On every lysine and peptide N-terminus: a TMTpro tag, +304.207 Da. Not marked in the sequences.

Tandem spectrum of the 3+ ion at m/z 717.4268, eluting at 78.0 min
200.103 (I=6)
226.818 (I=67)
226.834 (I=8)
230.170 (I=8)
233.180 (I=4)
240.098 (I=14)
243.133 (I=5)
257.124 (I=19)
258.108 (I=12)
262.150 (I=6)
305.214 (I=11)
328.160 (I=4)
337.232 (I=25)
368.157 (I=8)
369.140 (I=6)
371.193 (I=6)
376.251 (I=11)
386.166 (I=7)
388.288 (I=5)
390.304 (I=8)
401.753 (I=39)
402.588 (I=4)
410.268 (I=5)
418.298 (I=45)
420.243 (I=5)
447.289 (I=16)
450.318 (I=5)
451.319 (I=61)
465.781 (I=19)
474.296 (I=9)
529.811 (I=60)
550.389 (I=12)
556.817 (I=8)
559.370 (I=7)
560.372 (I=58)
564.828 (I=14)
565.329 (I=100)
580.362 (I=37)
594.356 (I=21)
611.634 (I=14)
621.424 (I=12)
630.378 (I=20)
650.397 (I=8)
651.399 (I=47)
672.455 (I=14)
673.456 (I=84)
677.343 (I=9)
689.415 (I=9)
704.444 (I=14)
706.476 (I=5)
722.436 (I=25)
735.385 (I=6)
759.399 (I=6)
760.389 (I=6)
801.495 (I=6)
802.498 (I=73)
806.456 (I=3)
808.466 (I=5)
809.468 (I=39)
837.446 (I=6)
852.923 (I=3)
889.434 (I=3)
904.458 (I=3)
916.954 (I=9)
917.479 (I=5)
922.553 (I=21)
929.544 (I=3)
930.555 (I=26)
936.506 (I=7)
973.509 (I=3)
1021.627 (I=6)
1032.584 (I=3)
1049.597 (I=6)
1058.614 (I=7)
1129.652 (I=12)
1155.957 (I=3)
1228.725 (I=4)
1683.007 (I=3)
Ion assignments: 200.10 (internal QA), 240.10 (internal EQ-H2O), 243.13 (internal LE), 257.12 (internal QQ), 258.11 (internal EQ), 305.21 (whole tag), 328.16 (internal QQA), 368.16 (internal EQQ-H2O), 371.19 (internal LEQ), 376.25 (b1), 386.17 (internal EQQ), 447.29 (b2), 451.32 (y1), 560.37 (b3), 580.36 (y2), 651.40 (y3), 673.46 (b4), 722.44 (y4), 802.50 (b5), 809.47 (y5), 922.55 (y6), 930.56 (b6), 1021.63 (y7), 1058.61 (b7), 1129.65 (b8), 1228.73 (b9)
ID: AALLEQQAVLSAAEK
Confidence: almost certain, 99%
Modifications: only the fixed ones | Mass error: -0.8 ppm | Intensity explained: 47% | Bond coverage: 14 of 14 | Protein: Putative serine/threonine protein phosphatase (Bd2641, Q6MJX5) | Residues: 187-201 | Organism: Bdellovibrio bacteriovorus | Precursor neutral mass: 2149.259 Da | Order not fixed by the main ion series: none

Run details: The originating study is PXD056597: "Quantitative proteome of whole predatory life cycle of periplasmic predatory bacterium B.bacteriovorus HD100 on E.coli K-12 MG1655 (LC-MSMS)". The sample comes from Bdellovibrio bacteriovorus HD100. Sample conditions: strain: HD100 and K-12 MG1655; material: cell pellet; genotype: wild type; medium: Ca/HEPES buffer. The digesting enzyme was trypsin. The spectra were recorded on Orbitrap Fusion Lumos.